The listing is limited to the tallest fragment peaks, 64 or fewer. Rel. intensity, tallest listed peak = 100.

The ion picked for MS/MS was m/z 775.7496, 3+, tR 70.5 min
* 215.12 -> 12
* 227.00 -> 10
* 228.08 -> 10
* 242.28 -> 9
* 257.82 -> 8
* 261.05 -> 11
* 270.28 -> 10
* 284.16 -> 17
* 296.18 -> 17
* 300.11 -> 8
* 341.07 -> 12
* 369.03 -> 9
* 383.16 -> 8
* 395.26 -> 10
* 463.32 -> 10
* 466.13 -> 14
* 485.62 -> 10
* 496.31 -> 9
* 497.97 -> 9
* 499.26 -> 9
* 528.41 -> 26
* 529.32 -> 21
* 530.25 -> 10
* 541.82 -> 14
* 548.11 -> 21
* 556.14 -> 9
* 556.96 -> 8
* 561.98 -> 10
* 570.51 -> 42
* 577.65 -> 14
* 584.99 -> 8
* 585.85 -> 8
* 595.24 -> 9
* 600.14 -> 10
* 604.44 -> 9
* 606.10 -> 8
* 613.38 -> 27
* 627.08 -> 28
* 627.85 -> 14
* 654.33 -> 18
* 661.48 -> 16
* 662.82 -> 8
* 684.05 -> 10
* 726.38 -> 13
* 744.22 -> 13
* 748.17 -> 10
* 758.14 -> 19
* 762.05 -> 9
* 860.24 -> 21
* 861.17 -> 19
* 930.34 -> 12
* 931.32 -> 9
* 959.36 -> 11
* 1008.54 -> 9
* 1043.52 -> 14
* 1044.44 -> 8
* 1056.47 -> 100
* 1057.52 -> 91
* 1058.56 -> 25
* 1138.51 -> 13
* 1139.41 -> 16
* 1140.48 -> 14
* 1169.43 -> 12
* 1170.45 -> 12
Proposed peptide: ITVMESTPALIIPVMEYVYR
Match probability: 0.99
Theoretical neutral mass: 2324.2160 Da
Error: +4.7 ppm
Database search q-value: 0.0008
Order not fixed by the main ion series: I1-T2, V3-S6, T7-A9, M15-E16, Y17-R20
Peak labels:
* 215.12 -> 12 "b(2)+"
* 227.00 -> 10 "?"
* 228.08 -> 10 "?"
* 242.28 -> 9 "?"
* 257.82 -> 8 "?"
* 261.05 -> 11 "?"
* 270.28 -> 10 "?"
* 284.16 -> 17 "?"
* 296.18 -> 17 "b(3)-H2O+"
* 300.11 -> 8 "?"
* 341.07 -> 12 "?"
* 369.03 -> 9 "?"
* 383.16 -> 8 "?"
* 395.26 -> 10 "?"
* 463.32 -> 10 "?"
* 466.13 -> 14 "?"
* 485.62 -> 10 "?"
* 496.31 -> 9 "?"
* 497.97 -> 9 "?"
* 499.26 -> 9 "?"
* 528.41 -> 26 "?"
* 529.32 -> 21 "?"
* 530.25 -> 10 "?"
* 541.82 -> 14 "?"
* 548.11 -> 21 "?"
* 556.14 -> 9 "?"
* 556.96 -> 8 "?"
* 561.98 -> 10 "?"
* 570.51 -> 42 "?"
* 577.65 -> 14 "?"
* 584.99 -> 8 "?"
* 585.85 -> 8 "?"
* 595.24 -> 9 "?"
* 600.14 -> 10 "y(4)+"
* 604.44 -> 9 "?"
* 606.10 -> 8 "?"
* 613.38 -> 27 "?"
* 627.08 -> 28 "?"
* 627.85 -> 14 "?"
* 654.33 -> 18 "?"
* 661.48 -> 16 "b(6)+"
* 662.82 -> 8 "?"
* 684.05 -> 10 "b(13)++"
* 726.38 -> 13 "?"
* 744.22 -> 13 "?"
* 748.17 -> 10 "?"
* 758.14 -> 19 "?"
* 762.05 -> 9 "?"
* 860.24 -> 21 "y(6)+"
* 861.17 -> 19 "?"
* 930.34 -> 12 "b(9)+"
* 931.32 -> 9 "b(9)+ 13C"
* 959.36 -> 11 "y(7)+"
* 1008.54 -> 9 "?"
* 1043.52 -> 14 "b(10)+"
* 1044.44 -> 8 "b(10)+ 13C"
* 1056.47 -> 100 "y(8)+"
* 1057.52 -> 91 "?"
* 1058.56 -> 25 "?"
* 1138.51 -> 13 "?"
* 1139.41 -> 16 "?"
* 1140.48 -> 14 "?"
* 1169.43 -> 12 "y(9)+"
* 1170.45 -> 12 "?"

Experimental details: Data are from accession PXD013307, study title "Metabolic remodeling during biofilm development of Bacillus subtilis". This one is from Bacillus subtilis subsp. subtilis NCIB 3610 = ATCC 6051 = DSM 10. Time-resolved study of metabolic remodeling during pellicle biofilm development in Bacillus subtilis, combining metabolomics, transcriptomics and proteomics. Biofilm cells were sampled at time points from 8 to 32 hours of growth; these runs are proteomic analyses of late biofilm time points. Sample details: strain: NCIB 3610; material: pellicle biofilm cells; time: 32 h. The protease here was trypsin. Fragmentation | HCD. The fragment scans are low resolution (about ±0.5 m/z).